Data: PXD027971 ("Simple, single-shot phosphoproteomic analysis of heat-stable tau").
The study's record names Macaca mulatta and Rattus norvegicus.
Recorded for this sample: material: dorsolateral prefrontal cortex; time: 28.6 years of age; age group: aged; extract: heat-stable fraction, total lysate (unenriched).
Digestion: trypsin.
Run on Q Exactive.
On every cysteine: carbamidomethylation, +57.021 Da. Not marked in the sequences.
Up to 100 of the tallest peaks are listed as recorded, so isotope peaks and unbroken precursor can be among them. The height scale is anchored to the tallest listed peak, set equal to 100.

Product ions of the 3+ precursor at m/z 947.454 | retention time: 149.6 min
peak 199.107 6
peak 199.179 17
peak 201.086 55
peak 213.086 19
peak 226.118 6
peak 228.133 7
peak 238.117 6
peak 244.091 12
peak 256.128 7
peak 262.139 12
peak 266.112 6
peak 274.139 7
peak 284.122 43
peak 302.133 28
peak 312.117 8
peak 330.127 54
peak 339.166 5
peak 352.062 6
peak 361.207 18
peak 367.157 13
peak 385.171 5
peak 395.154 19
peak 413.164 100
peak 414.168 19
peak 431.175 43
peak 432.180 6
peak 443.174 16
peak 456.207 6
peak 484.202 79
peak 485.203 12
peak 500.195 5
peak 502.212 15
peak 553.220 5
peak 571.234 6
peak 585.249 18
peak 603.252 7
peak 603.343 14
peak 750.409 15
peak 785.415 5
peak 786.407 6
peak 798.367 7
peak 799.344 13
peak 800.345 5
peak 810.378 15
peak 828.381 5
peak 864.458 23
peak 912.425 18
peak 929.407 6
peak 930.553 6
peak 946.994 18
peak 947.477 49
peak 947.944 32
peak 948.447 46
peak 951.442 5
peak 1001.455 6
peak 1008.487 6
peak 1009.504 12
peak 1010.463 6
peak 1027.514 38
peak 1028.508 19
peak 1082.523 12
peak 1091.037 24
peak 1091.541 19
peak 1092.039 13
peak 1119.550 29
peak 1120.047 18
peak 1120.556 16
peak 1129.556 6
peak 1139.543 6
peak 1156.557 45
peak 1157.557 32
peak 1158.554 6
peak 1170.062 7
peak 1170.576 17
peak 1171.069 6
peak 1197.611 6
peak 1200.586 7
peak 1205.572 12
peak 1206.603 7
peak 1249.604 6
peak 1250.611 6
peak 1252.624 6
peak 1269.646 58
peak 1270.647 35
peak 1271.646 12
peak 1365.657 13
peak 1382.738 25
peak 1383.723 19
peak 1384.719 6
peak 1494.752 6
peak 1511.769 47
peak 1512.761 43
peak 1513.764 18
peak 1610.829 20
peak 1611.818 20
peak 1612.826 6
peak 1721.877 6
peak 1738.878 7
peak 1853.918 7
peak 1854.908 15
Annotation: 262.139 y2, 361.207 y3, 603.343 y5, 750.409 y6, 864.458 y7, 1027.514 y8, 1156.557 y9, 1269.646 y10, 1382.738 y11, 1511.769 y12, 1610.829 y13, 1738.878 y14, 1853.918 y15, 1091.037 y18^2+, 1119.550 y19^2+, 1170.062 y20^2+, 1205.572 y21^2+, 201.086 b2, 330.127 b3, 431.175 b4, 502.212 b5, 603.252 b6, 1009.504 y8-H2O, 1139.543 y9-NH3, 1252.624 y10-NH3, 1494.752 y12-NH3, 1721.877 y14-NH3, 1082.523 y18-NH3^2+, 312.117 b3-H2O, 413.164 b4-H2O, 484.202 b5-H2O, 585.249 b6-H2O, 302.133 a3, 199.107 PT internal, 228.133 QV internal, 238.117 TGP-H2O internal, 244.091 DQ internal, 256.128 TGP internal, 274.139 TAT internal, 385.171 GPTE internal, 443.174 PTED internal, 571.234 PTEDQ internal, 414.168 b4-H2O isotope, 432.180 b4 isotope, 485.203 b5-H2O isotope, 1091.541 y18^2+ isotope, 1092.039 y18^2+ 2nd isotope, 1120.047 y19^2+ isotope, 1120.556 y19^2+ 2nd isotope, 1157.557 y9 isotope, 1158.554 y9 2nd isotope, 1270.647 y10 isotope, 1271.646 y10 2nd isotope, 1512.761 y12 isotope, 1513.764 y12 2nd isotope, 1611.818 y13 isotope, 1612.826 y13 2nd isotope, 1854.908 y15 isotope
Top candidate: [+42.0106]-SAETATGPTEDQVEILEYNFNKVDK (very high, 99%)
Molecular formula: C123H190N30O47; Calculated mass: 2839.3400 Da; Cleavages seen: 19 of 24; Protein: Homeodomain-only protein (HOPX, F7EU10); Residues: 20-44; Protein's organism: Macaca mulatta; Order not shown by the fragments: S1-A2, P8-E10, N21-K22, D24-K25